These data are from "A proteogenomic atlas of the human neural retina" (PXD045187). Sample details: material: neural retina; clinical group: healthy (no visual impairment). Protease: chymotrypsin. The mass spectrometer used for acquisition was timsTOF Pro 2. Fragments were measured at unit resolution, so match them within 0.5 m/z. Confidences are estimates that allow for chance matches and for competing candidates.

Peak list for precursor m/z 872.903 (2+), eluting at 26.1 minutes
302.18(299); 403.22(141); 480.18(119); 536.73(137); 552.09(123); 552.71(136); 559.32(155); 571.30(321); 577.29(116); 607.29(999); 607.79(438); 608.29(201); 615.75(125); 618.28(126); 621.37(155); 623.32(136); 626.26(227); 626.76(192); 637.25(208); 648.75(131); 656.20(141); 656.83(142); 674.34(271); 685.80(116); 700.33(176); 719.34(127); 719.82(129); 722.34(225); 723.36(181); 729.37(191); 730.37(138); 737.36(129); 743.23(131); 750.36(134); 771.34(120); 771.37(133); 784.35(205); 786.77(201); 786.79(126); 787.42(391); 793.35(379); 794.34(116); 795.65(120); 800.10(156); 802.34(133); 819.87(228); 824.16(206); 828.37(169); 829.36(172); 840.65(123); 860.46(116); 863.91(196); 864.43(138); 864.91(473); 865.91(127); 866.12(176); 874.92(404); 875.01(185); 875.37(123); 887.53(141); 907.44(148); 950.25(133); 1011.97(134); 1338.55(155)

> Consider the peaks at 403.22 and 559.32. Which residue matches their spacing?
With a residue mass of 156.10, arginine (R) matches the gap of 156.10.

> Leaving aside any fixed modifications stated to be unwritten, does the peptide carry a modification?
Yes, modified as follows: cyclisation to pyroglutamate on the N-terminus.

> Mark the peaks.
* 302.18 = y2
* 403.22 = y3
* 559.32 = y4
* 571.30 = b5
* 674.34 = y5
* 700.33 = b6
* 787.42 = y6
* 829.36 = b7
* 863.91 = parent-H2O++

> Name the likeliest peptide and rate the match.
{"(pyro)-QTKTEEEEIDRTPW": "confident, 99%"}

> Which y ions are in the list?
y2, y3, y4, y5 and y6.

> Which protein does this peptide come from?
Splicing factor 3B subunit 2 (SF3B2, Q13435), residues 695 to 708.